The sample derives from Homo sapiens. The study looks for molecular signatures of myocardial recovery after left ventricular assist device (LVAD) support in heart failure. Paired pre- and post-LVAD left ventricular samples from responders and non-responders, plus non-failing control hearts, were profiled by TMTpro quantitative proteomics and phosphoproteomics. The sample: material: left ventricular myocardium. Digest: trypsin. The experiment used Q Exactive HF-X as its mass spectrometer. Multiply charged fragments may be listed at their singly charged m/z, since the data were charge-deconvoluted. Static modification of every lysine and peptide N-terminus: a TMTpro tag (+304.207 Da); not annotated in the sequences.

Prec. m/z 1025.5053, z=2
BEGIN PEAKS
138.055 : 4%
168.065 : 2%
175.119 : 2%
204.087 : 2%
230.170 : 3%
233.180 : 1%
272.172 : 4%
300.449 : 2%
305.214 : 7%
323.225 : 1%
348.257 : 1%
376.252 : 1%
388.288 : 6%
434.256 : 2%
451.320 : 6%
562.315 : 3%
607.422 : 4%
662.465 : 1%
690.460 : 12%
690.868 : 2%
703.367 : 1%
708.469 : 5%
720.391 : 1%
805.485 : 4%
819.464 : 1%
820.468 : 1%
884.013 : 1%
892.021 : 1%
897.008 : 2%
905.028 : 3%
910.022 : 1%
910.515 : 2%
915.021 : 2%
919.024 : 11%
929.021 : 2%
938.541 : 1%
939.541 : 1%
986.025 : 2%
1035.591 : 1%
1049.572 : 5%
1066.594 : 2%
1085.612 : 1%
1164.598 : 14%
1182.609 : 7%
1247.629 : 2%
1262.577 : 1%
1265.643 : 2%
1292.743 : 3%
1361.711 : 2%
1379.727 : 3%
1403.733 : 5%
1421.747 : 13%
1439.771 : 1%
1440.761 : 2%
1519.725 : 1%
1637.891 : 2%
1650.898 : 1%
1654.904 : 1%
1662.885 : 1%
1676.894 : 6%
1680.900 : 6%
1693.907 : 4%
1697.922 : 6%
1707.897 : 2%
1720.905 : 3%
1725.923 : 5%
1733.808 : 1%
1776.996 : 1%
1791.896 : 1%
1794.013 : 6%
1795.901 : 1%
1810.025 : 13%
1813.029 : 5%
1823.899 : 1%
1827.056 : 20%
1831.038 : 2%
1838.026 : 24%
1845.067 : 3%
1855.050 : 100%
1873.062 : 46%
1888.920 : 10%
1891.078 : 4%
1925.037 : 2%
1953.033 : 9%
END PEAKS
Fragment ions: 451.320 = y1 | 607.422 = y2 | 376.252 = b1 | 562.315 = b3 | 819.464 = b5 | 1262.577 = b8 | 690.460 = y3-H3PO4 | 805.485 = y4-H3PO4 | 1049.572 = b7-H3PO4 | 1164.598 = b8-H3PO4 | 348.257 = a1 | 305.214 = cleaved tag
Call: AGETRFT(+79.97)DT(+79.97)RK (prob. 85%) or AGET(+79.97)RFTDT(+79.97)RK (prob. 5%)
Share of listed intensity explained: 13%
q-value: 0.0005
From protein: Elongation factor 2 (EEF2, P13639)
Position in protein: 51-61